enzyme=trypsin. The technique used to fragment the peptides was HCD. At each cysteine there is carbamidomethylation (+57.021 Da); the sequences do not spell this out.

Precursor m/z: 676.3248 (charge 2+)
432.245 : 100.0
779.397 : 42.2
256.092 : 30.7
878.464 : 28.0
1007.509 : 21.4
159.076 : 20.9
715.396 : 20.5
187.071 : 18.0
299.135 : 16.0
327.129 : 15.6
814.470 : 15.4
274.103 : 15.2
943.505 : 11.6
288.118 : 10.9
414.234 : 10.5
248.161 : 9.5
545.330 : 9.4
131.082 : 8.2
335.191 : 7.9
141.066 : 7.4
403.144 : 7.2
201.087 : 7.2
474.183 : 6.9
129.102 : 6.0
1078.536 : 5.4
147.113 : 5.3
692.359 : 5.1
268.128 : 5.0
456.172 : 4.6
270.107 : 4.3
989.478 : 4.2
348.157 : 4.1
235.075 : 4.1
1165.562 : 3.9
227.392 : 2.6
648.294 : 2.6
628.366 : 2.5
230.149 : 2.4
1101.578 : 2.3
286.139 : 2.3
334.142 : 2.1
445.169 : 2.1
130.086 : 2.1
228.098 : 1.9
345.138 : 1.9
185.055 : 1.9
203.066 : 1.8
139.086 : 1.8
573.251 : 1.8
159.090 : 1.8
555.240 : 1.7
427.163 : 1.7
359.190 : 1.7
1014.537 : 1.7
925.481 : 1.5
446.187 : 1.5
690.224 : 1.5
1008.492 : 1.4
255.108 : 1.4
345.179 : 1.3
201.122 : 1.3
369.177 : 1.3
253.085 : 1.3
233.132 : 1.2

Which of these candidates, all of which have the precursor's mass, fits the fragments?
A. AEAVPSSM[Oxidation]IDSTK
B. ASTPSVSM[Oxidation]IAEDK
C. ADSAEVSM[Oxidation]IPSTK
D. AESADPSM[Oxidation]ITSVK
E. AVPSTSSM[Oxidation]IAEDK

The answer is ADSAEVSM[Oxidation]IPSTK, option C.

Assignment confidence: confident, 99%
What each peak is: y1 147.113, y2 248.161, y3 335.191, y4 432.245, y5 545.330, y6 692.359, y7 779.397, y8 878.464, y9 1007.509, y10 1078.536, b2 187.071, b3 274.103, b4 345.138, b5 474.183, b6 573.251, y1-H2O 129.102, y1-NH3 130.086, y2-H2O 230.149, y4-H2O 414.234, y6-CH4SO 628.366, y7-CH4SO 715.396, y8-CH4SO 814.470, y9-CH4SO 943.505, y11-CH4SO 1101.578, b3-H2O 256.092, b4-H2O 327.129, b5-H2O 456.172, b6-H2O 555.240, a2 159.076, a5 446.187, DS-H2O internal 185.055, AE internal 201.087, DS internal 203.066, SM[Oxidation] internal 235.075, PST-H2O internal 268.128, SAE-H2O internal 270.107, PST internal 286.139, SAE internal 288.118, VSM[Oxidation] internal 334.142, SM[Oxidation]I internal 348.157, DSAE internal 403.144